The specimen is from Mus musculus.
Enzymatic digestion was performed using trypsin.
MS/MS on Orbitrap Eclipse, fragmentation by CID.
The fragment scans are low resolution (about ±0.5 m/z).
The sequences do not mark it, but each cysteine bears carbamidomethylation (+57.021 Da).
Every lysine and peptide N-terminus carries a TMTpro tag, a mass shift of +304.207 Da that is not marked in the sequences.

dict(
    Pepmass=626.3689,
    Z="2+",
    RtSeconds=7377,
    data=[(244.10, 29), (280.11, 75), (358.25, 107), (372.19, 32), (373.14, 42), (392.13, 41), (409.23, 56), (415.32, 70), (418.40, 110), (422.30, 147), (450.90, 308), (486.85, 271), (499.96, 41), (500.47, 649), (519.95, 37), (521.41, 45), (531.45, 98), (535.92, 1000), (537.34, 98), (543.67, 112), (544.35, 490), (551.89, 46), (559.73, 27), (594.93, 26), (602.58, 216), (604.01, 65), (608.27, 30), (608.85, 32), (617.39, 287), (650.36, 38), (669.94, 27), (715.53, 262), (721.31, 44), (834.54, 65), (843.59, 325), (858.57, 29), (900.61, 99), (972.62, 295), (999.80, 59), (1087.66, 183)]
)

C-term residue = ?
Residue: phenylalanine (F).

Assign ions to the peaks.
843.59 b(5), 972.62 b(6), 617.39 parent-H2O^2, 715.53 b(4), 602.58 b(3), 418.40 b(1), 531.45 b(2), 537.34 y(4), 280.11 y(2), 834.54 y(7), 409.23 y(3), 721.31 y(6), 392.13 y(3)-NH3, 650.36 y(5)

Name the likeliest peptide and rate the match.
ILALQENF
Conf.: 99%